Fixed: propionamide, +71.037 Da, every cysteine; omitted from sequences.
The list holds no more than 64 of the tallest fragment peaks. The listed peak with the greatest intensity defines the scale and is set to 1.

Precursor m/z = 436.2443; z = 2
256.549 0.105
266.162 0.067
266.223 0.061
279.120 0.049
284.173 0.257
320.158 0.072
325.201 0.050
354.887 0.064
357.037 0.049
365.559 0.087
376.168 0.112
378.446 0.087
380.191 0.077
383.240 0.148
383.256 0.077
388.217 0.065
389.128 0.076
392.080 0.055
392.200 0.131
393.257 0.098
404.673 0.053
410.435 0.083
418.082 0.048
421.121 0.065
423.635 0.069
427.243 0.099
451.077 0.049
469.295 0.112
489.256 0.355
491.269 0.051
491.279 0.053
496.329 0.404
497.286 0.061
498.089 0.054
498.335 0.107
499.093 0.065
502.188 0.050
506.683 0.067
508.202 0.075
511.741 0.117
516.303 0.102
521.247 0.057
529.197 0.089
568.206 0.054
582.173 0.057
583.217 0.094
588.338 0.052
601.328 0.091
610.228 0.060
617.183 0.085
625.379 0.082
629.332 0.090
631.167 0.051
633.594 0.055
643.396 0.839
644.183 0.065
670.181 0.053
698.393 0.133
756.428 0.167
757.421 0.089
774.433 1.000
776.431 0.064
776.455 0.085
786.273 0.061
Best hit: PMFIVHK 0.98
PTMs: none
Molecular formula: C42H66N10O8S
Theoretical neutral mass: 870.4786 Da
Precursor mass error: -5.2 ppm
Bonds covered: 5 of 6
Order taken from the database: H6-K7
Interpreted peaks: 284.17 y2; 383.24 y3; 496.33 y4; 643.40 y5; 774.43 y6; 376.17 b3; 489.26 b4; 266.16 y2-H2O; 757.42 y6-NH3; 427.24 precursor-H2O^2+; 279.12 internal-MF; 392.20 internal-MFI; 491.27 internal-MFIV; 497.29 internal-FIVH

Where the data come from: Origin (species): Homo sapiens. Sample conditions: material: cerebral cortex; clinical group: Alzheimer disease; extract: sarkosyl-insoluble fraction. Digestion protease: trypsin. Which instrument? timsTOF Pro.